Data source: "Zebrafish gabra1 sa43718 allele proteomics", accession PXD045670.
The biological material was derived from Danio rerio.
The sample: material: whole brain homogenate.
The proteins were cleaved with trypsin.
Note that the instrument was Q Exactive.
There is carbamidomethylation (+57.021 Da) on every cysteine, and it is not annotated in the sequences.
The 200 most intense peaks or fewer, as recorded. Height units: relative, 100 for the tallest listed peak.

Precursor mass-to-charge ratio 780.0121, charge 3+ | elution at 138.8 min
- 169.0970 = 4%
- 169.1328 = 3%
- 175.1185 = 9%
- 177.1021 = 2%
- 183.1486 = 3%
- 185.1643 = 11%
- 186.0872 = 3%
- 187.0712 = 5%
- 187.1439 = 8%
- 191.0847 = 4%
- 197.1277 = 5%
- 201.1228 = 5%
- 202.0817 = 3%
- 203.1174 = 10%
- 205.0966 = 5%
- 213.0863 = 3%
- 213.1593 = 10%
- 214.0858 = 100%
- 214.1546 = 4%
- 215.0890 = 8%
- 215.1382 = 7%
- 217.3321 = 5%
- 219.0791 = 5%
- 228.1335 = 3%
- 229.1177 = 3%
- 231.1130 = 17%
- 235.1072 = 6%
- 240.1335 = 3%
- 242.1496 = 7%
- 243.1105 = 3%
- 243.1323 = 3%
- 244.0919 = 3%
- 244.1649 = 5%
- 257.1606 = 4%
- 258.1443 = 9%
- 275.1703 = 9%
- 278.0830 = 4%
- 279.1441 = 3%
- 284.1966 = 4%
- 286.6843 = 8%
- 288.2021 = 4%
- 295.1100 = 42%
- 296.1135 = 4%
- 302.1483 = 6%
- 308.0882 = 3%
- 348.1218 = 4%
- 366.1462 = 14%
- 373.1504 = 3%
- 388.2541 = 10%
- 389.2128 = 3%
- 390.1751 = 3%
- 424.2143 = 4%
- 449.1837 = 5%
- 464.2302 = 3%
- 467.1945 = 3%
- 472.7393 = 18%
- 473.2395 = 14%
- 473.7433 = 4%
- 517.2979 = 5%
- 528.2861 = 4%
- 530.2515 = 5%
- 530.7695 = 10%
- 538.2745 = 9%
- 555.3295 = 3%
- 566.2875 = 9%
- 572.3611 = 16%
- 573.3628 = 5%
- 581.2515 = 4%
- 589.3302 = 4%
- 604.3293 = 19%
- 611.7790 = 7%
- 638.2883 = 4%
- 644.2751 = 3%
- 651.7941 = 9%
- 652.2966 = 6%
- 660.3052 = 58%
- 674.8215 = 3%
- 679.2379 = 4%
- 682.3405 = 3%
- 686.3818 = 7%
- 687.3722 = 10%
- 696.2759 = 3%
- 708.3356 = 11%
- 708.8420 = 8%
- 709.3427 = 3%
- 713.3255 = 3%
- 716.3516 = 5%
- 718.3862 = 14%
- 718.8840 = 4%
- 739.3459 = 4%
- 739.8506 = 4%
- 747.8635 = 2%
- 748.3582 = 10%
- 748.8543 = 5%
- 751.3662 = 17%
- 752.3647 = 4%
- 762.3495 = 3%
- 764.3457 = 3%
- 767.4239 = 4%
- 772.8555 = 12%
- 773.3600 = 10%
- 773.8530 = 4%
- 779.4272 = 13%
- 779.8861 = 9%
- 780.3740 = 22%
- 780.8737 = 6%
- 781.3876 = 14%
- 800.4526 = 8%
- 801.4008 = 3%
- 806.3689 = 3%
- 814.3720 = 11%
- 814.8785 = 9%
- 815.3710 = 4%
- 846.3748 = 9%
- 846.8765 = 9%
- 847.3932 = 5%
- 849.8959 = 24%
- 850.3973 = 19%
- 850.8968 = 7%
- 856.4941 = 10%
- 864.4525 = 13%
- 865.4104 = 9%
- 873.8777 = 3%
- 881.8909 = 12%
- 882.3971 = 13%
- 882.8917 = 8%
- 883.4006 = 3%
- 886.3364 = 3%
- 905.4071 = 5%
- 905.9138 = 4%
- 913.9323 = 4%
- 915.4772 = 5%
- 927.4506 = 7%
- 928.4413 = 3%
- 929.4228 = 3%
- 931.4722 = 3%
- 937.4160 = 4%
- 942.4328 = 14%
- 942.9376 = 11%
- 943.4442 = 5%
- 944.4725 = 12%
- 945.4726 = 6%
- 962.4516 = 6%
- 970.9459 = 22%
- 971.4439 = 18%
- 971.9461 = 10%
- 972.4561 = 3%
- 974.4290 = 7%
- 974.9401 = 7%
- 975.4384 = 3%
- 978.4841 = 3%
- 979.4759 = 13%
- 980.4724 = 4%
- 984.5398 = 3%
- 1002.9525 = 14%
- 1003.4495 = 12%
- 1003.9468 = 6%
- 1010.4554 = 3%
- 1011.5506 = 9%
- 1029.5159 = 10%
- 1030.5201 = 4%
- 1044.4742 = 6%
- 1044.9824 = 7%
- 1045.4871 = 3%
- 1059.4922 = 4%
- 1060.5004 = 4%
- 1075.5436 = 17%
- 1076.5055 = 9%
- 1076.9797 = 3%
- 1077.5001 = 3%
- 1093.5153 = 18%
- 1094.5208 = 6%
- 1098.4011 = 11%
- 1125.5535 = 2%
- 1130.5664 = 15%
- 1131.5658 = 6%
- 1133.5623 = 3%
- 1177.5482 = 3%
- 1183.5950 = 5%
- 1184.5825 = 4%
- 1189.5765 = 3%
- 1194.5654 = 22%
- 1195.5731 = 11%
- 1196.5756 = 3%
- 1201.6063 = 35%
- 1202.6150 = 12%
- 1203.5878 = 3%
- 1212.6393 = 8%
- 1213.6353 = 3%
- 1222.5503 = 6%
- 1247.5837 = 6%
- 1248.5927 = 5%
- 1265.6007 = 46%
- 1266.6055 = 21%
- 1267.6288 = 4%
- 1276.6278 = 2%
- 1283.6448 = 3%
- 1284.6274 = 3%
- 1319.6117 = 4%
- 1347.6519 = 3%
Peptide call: ADFGGQAM(ox)ELNEDCPDLRQR - very strong
Theoretical neutral mass: 2337.0114 Da
Bonds covered: 12 of 19
Protein: Crygmx protein (crygmx, Q5XTN0)
Location: 97-116
Precursor neutral mass: 2337.014 Da
Order not shown by the fragments: A1-D2, G5-Q6, N11-E12, C14-D16, L17-Q19
Peak labels: 175.1185 y1 | 572.3611 y4 | 286.6843 y4 2+ | 944.4725 y7 | 472.7393 y7 2+ | 1059.4922 y8 | 530.2515 y8 2+ | 651.7941 y10 2+ | 708.3356 y11 2+ | 772.8555 y12 2+ | 846.3748 y13 2+ | 881.8909 y14 2+ | 974.4290 y16 2+ | 1002.9525 y17 2+ | 187.0712 b2 | 555.3295 y4-NH3 | 927.4506 y7-NH3 | 464.2302 y7-NH3 2+ | 764.3457 y12-NH3 2+ | 814.3720 y13-CH4SO 2+ | 849.8959 y14-CH4SO 2+ | 937.4160 y15-NH3 2+ | 942.4328 y16-CH4SO 2+ | 970.9459 y17-CH4SO 2+ | 373.1504 b4-H2O | 473.2395 y7 2+ isotope | 473.7433 y7 2+ 2nd isotope | 573.3628 y4 isotope | 652.2966 y10 2+ isotope | 708.8420 y11 2+ isotope | 709.3427 y11 2+ 2nd isotope | 773.3600 y12 2+ isotope | 814.8785 y13-CH4SO 2+ isotope | 846.8765 y13 2+ isotope | 850.3973 y14-CH4SO 2+ isotope | 850.8968 y14-CH4SO 2+ 2nd isotope | 882.3971 y14 2+ isotope | 882.8917 y14 2+ 2nd isotope | 883.4006 y14 2+ 3rd isotope | 942.9376 y16-CH4SO 2+ isotope | 943.4442 y16-CH4SO 2+ 2nd isotope | 945.4726 y7 isotope | 971.4439 y17-CH4SO 2+ isotope | 971.9461 y17-CH4SO 2+ 2nd isotope | 972.4561 y17-CH4SO 2+ 3rd isotope | 1003.4495 y17 2+ isotope | 1003.9468 y17 2+ 2nd isotope | 1060.5004 y8 isotope
Probably co-isolated: FM(ox)ATNDLM(ox)SELQK, 2+, precursor 780.36. Ions: 275.1703 y2 | 295.1100 b2 | 366.1462 b3 | 388.2541 y3 | 467.1945 b4 | 517.2979 y4 | 604.3293 y5 | 751.3662 y6 | 864.4525 y7 | 979.4759 y8 | 1093.5153 y9 | 1194.5654 y10 | 1265.6007 y11